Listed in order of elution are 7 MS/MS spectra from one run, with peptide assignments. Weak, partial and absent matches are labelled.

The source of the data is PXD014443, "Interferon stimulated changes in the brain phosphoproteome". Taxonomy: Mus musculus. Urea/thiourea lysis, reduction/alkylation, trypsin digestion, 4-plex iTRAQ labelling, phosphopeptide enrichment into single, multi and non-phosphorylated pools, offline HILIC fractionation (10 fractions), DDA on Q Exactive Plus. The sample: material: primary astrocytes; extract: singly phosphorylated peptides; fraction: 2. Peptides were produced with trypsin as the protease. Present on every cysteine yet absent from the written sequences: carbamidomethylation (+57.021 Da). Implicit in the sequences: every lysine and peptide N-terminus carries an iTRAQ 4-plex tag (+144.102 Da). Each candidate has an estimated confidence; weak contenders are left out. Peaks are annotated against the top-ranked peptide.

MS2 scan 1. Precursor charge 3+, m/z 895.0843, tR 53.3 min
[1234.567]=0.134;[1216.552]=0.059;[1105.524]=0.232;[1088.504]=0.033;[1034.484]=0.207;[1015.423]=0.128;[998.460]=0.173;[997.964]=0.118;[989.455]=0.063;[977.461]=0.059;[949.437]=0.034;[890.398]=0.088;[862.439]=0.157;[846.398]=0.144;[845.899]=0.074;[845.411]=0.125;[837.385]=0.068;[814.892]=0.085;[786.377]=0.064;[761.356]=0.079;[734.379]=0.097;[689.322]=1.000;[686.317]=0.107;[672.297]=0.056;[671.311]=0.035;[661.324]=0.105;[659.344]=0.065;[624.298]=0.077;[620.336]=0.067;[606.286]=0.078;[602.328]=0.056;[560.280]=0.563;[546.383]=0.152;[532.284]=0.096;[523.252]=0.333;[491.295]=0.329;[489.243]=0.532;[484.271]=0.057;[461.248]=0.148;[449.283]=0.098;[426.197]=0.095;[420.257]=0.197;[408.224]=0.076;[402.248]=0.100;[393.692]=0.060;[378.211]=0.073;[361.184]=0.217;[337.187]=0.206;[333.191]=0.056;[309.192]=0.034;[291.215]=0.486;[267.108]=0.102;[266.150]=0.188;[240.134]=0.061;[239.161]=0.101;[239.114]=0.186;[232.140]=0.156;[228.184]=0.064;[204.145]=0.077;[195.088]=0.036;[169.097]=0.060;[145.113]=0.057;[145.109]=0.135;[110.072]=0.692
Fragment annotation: 291.215 = y1+ +K, 420.257 = y2+ +E, 491.295 = y3+ +A, 620.336 = y4+ +E, 734.379 = y5+ +N, 862.439 = y6+ +Q, 977.461 = y7+ +D, 1034.484 = y8+ +G, 1105.524 = y9+ +A, 1234.567 = y10+ +E, 686.317 = y11++ +H, 949.437 = y17++, 997.964 = y18++ +P, 232.140 = b1+ +S, 361.184 = b2+ +E, 489.243 = b3+ +Q, 560.280 = b4+ +A, 689.322 = b5+ +E, 786.377 = b6+ +P, 402.248 = y2-H2O+, 602.328 = y4-H2O+, 845.411 = y6-NH3+, 1088.504 = y9-NH3+, 1216.552 = y10-H2O+, 989.455 = y18-NH3++, 671.311 = b5-H2O+, 672.297 = b5-NH3+, 204.145 = a1+, 333.191 = a2+, 461.248 = a3+, 532.284 = a4+, 661.324 = a5+, 169.097 = int PA, 239.114 = int TH, 240.134 = int PAA, 266.150 = int PPA, 267.108 = int HE, 337.187 = int PPAA, 408.224 = int PPAAA, 426.197 = int QAEP, 523.252 = int PPAAAD, 110.072 = imm H, 145.109 = whole tag, 998.460 = y18++ iso1
ID: SEQAEPPAAADTHEAGDQNEAEK - confident
Modified residues: only the fixed ones | Cleavages seen: 17 of 22

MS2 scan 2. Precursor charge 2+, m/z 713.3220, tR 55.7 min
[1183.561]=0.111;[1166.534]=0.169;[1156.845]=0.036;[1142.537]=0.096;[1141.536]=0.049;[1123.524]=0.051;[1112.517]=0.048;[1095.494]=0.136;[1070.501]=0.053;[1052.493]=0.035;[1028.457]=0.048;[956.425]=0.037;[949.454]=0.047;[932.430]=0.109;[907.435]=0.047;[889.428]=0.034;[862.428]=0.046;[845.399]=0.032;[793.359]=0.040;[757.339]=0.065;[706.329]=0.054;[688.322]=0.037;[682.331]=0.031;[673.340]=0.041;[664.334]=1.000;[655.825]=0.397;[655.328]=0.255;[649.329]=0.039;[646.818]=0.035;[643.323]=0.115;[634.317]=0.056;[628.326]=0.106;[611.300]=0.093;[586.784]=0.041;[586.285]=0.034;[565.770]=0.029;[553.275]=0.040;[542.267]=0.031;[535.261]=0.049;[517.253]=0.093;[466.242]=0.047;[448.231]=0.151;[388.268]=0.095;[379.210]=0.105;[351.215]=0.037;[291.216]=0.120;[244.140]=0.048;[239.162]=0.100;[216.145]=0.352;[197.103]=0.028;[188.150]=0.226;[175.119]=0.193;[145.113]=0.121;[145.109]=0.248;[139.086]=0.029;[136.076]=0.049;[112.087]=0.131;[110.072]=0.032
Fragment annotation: 175.119 = y1+ +R, 216.145 = b1+ +A, 379.210 = b2+ +Y, 466.242 = b3+ +S, 553.275 = b4+ +S, 244.140 = y2-H3PO4+, 628.326 = y7-H3PO4+, 862.428 = y9-H3PO4+, 949.454 = y10-H3PO4+, 1112.517 = y11-H3PO4+, 448.231 = b3-H2O+, 535.261 = b4-H2O+, 682.331 = b5-H2O+, 188.150 = a1+, 351.215 = a2+, 664.334 = p-H3PO4++, 112.087 = imm R-NH3, 136.076 = imm Y, 145.109 = whole tag
ID: AYSSFGGGRGS(+79.97)R - confident
Modified residues: phosphorylation on S11 | Cleavages seen: 5 of 11

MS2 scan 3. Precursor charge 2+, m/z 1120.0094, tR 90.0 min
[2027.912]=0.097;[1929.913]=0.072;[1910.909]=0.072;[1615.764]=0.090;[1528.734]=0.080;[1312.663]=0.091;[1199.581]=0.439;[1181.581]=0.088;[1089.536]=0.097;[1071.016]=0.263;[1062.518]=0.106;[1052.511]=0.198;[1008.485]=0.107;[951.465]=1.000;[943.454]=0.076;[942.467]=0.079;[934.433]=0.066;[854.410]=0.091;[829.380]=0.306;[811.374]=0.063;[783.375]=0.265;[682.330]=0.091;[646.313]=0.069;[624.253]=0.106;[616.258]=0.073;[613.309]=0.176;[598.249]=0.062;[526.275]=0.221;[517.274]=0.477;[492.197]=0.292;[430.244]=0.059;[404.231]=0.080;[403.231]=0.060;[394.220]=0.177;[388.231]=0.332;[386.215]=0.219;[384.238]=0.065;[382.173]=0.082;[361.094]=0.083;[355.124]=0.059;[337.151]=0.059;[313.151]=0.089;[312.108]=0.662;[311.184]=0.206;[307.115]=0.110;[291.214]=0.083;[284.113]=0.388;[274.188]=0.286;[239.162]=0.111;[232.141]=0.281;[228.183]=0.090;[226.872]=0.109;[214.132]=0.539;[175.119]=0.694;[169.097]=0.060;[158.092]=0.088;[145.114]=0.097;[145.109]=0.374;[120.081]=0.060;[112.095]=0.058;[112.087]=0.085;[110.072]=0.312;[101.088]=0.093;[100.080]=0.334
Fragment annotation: 175.119 = y1+ +R, 274.188 = y2+ +V, 388.231 = y3+ +N, 517.274 = y4+ +E, 646.313 = y5+ +E, 783.375 = y6+ +H, 854.410 = y7+ +A, 951.465 = y8+ +P, 1052.511 = y9+ +T, 1199.581 = y10+ +F, 1312.663 = y11+ +I, 1528.734 = y13+ +SE, 1615.764 = y14+ +S, 312.108 = b1+ +S(+79.97), 624.253 = b4+ +PTN, 158.092 = y1-NH3+, 934.433 = y8-NH3+, 1181.581 = y10-H2O+, 311.184 = b2-H3PO4+, 492.197 = b3-H2O+, 526.275 = b4-H3PO4+, 613.309 = b5-H3PO4+, 829.380 = b7-H3PO4+, 942.467 = b8-H3PO4+, 1089.536 = b9-H3PO4+, 284.113 = a1+, 1071.016 = p-H3PO4++, 169.097 = int PA, 313.151 = int PTN, 616.258 = int PTNSSE, 110.072 = imm H, 112.087 = imm R-NH3, 120.081 = imm F, 145.109 = whole tag
ID: S(+79.97)PTNSSEIFTPAHEENVR - confident
Modified residues: phosphorylation on S1 | Cleavages seen: 14 of 17

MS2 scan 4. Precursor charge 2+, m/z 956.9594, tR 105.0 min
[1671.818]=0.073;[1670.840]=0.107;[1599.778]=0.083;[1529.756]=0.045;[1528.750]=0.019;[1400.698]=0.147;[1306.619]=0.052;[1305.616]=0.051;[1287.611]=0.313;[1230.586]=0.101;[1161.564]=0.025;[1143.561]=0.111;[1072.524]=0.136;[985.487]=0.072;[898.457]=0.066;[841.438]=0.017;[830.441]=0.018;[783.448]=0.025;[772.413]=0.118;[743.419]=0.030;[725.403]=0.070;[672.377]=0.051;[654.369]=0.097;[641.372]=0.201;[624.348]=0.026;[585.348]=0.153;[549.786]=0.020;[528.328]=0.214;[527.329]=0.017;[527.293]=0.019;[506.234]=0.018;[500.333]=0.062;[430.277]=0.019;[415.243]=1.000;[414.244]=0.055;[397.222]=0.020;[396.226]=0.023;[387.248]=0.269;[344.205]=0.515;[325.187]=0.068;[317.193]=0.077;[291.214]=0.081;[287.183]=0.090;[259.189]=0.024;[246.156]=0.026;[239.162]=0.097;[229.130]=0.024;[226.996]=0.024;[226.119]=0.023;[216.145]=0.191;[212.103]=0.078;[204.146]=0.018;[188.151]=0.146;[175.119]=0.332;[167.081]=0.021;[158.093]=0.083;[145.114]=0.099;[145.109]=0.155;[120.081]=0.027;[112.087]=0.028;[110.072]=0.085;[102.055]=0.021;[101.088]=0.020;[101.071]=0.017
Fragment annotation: 175.119 = y1+ +R, 246.156 = y2+ +A, 317.193 = y3+ +A, 430.277 = y4+ +L, 641.372 = y6+ +PN, 772.413 = y7+ +M, 216.145 = b1+ +A, 287.183 = b2+ +A, 344.205 = b3+ +G, 415.243 = b4+ +A, 528.328 = b5+ +L, 585.348 = b6+ +G, 672.377 = b7+ +S, 743.419 = b8+ +A, 830.441 = b9+ +S, 158.093 = y1-NH3+, 229.130 = y2-NH3+, 527.293 = y5-NH3+, 624.348 = y6-NH3+, 841.438 = y8-H3PO4+, 898.457 = y9-H3PO4+, 985.487 = y10-H3PO4+, 1072.524 = y11-H3PO4+, 1143.561 = y12-H3PO4+, 1230.586 = y13-H3PO4+, 1287.611 = y14-H3PO4+, 1400.698 = y15-H3PO4+, 1528.750 = y17-H3PO4+, 1599.778 = y18-H3PO4+, 654.369 = b7-H2O+, 725.403 = b8-H2O+, 188.151 = a1+, 259.189 = a2+, 387.248 = a4+, 500.333 = a5+, 212.103 = int PN, 325.187 = int PNL, 396.226 = int PNLA, 112.087 = imm R-NH3, 145.109 = whole tag
ID: AAGALGSASSGS(+79.97)MPNLAAR - probable
Modified residues: phosphorylation on S12 | Cleavages seen: 15 of 18

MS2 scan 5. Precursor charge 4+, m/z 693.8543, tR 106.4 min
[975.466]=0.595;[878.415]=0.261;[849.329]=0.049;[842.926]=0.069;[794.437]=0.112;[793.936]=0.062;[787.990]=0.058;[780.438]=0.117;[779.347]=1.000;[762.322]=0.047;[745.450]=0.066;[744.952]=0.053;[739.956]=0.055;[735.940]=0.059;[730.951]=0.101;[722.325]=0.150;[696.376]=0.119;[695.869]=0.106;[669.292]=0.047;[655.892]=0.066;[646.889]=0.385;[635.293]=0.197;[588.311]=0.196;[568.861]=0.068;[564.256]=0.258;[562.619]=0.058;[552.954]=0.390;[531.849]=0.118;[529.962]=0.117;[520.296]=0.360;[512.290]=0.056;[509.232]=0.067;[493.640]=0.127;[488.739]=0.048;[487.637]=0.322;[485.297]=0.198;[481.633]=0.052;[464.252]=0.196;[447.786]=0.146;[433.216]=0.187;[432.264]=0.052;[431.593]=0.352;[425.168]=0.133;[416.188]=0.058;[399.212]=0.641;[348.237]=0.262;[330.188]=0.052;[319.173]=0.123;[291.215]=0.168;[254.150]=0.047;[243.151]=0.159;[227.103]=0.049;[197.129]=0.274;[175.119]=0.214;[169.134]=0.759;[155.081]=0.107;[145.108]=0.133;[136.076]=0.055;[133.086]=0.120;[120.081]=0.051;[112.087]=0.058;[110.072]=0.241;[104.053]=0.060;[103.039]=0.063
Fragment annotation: 175.119 = y1+ +R, 319.173 = y3+ +GS, 433.216 = y4+ +N, 564.256 = y5+ +M, 635.293 = y6+ +A, 722.325 = y7+ +S, 779.347 = y8+ +G, 878.415 = y9+ +V, 975.466 = y10+ +P, 330.188 = b2+ +GQ, 842.926 = b12++, 416.188 = y4-NH3+, 762.322 = y8-NH3+, 399.212 = b3-H3PO4+, 568.861 = b8-H3PO4++, 695.869 = b10-H3PO4++, 793.936 = b12-H3PO4++, 254.150 = int PVG, 104.053 = imm M, 112.087 = imm R-NH3, 145.108 = whole tag, 696.376 = b10-H3PO4++ iso1, 794.437 = b12-H3PO4++ iso1
ID: GQS(+79.97)PVKIRSS(+79.97)PVLPVGSAMNGSR - likely or GQS(+79.97)PVKIRS(+79.97)SPVLPVGSAMNGSR - unlikely
The fragments leave the site open.

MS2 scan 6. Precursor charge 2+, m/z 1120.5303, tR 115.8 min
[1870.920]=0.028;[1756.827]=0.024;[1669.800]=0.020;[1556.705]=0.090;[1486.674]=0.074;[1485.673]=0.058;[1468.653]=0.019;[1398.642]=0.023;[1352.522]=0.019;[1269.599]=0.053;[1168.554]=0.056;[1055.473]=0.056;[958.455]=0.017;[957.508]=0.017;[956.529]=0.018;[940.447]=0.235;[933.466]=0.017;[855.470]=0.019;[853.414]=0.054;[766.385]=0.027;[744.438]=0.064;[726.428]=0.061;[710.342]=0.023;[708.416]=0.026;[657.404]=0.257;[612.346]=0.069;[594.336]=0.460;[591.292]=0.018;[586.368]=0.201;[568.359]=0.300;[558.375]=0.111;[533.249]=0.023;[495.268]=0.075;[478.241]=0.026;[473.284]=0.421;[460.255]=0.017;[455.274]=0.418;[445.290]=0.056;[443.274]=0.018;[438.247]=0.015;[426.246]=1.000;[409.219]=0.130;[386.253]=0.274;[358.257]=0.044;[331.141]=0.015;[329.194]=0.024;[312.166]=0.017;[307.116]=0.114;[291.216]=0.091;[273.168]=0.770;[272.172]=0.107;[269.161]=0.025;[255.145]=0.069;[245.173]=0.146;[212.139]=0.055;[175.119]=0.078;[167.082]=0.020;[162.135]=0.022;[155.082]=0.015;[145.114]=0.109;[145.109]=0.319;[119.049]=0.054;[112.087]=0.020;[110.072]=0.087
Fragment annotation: 175.119 = y1+ +R, 272.172 = y2+ +P, 329.194 = y3+ +G, 426.246 = y4+ +P, 273.168 = b1+ +Q, 386.253 = b2+ +I, 473.284 = b3+ +S, 586.368 = b4+ +L, 657.404 = b5+ +A, 744.438 = b6+ +S, 255.145 = y2-NH3+, 312.166 = y3-NH3+, 409.219 = y4-NH3+, 495.268 = y5-H3PO4+, 594.336 = y6-H3PO4+, 766.385 = y8-H3PO4+, 853.414 = y9-H3PO4+, 940.447 = y10-H3PO4+, 1055.473 = y11-H3PO4+, 1168.554 = y12-H3PO4+, 1269.599 = y13-H3PO4+, 1398.642 = y14-H3PO4+, 1485.673 = y15-H3PO4+, 1669.800 = y17-H3PO4+, 1756.827 = y18-H3PO4+, 455.274 = b3-H2O+, 568.359 = b4-H2O+, 726.428 = b6-H2O+, 855.470 = b7-H2O+, 957.508 = b8-NH3+, 1870.920 = b18-H3PO4+, 245.173 = a1+, 358.257 = a2+, 445.290 = a3+, 558.375 = a4+, 155.082 = int PG, 112.087 = imm R-NH3, 145.109 = whole tag, 1486.674 = y15-H3PO4+ iso1
ID: QISLASETLDSSGDVS(+79.97)PGPR - confident
Modified residues: phosphorylation on S16 | Cleavages seen: 10 of 19

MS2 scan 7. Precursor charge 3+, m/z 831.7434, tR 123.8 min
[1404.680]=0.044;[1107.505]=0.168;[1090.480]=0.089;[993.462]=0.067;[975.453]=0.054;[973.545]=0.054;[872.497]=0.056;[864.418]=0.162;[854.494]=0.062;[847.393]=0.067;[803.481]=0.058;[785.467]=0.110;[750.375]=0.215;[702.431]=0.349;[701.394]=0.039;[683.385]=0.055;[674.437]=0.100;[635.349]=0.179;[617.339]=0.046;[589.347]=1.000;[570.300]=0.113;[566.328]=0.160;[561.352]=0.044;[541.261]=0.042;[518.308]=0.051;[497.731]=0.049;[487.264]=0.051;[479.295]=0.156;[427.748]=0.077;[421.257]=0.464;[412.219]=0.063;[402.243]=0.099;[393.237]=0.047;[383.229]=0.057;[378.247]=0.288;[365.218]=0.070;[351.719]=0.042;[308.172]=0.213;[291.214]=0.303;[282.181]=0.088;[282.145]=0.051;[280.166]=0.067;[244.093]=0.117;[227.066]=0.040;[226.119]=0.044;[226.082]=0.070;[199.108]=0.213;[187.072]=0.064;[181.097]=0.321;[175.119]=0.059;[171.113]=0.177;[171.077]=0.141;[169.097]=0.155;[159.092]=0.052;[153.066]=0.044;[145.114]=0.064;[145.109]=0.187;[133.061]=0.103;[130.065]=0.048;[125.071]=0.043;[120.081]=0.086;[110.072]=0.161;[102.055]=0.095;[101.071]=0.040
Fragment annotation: 291.214 = y1+ +K, 378.247 = y2+ +S, 479.295 = y3+ +T, 566.328 = y4+ +S, 308.172 = b1+ +Y, 421.257 = b2+ +L, 518.308 = b3+ +P, 589.347 = b4+ +A, 702.431 = b5+ +I, 803.481 = b6+ +T, 635.349 = y5-H3PO4+, 750.375 = y6-H3PO4+, 864.418 = y7-H3PO4+, 993.462 = y8-H3PO4+, 1107.505 = y9-H3PO4+, 1404.680 = y12-H3PO4+, 785.467 = b6-H2O+, 872.497 = b7-H2O+, 973.545 = b8-H2O+, 561.352 = a4+, 674.437 = a5+, 169.097 = int PA, 171.113 = int TP-CO, 181.097 = int TP-H2O, 199.108 = int TP, 226.082 = int NE-H2O, 244.093 = int NE, 282.181 = int LPA, 383.229 = int PAIT, 412.219 = int PTVN, 541.261 = int PTVNE, 102.055 = imm E, 145.109 = whole tag
ID: YLPAITSTPTVNENDS(+79.97)STSK - probable
Modified residues: phosphorylation on S16 | Cleavages seen: 10 of 19